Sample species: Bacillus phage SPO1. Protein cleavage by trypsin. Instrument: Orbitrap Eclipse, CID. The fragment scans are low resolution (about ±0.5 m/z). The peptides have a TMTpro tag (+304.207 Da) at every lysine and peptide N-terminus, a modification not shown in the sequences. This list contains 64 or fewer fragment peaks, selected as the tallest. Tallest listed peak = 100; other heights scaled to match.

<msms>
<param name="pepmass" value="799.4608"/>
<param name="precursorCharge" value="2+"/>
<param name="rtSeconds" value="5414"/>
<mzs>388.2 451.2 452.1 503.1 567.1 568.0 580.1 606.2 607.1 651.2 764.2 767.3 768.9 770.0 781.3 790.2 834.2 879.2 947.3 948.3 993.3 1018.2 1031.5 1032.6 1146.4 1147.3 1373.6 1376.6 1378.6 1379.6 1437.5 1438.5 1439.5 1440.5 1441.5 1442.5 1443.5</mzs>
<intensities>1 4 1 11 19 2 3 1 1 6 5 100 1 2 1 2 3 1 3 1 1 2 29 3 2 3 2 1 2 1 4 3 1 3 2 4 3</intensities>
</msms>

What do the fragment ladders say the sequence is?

For the precursor at m/z 799.4608 in charge state 2+, the neutral mass is 1596.907 Da.

y series, read from the C-terminus, beginning at water plus a proton (19.018):
y1 451.2: +432.2 = K(+304.21)
y2 580.1: +128.9 = E
y3 651.2: +71.1 = A
y4 764.2: +113.0 = L/I
y(n) 1031.5: +267.3 = a gap, left open
y(n) 1146.4: +114.9 = D
Mass difference, last y ion to MH+: 451.5 = maybe F, or M(+15.99), after taking off the terminal +304.21

b series, read from the N-terminus, starting from a proton (1.007):
b2 567.1: +566.1 = a mass that would fit D + F, or D + M(+15.99), or M + M, or V + Y, after taking off the terminal +304.21
b(n) 834.2: +267.1 = a gap, left open
b(n) 947.3: +113.1 = L/I
b(n) 1147.3: +200.0 = a mass that would fit A + E, or C + P, or L/I + S, or T + V
Mass difference, last b ion to MH+ minus H2O: 432.6 = K(+304.21)

Combined: [451.5]D[267.1]LAEK. These steps give only the mass of each gap. L is written for L/I.

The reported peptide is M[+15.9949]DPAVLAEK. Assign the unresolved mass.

451.5: [+304.2071]-M[+15.9949], 451.243 by calculation
267.1: PAV, 267.158 by calculation
Total: 1596.904 Da calculated, 1596.907 Da from the precursor.

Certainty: very strong
Assigned peaks: 451.2 y1 | 580.1 y2 | 651.2 y3 | 764.2 y4 | 1031.5 y7 | 1146.4 y8 | 567.1 b2 | 834.2 b5 | 947.3 b6 | 1147.3 b8 | 790.2 p-H2O++ | 568.0 b2 M+1 | 948.3 b6 M+1 | 1032.6 y7 M+1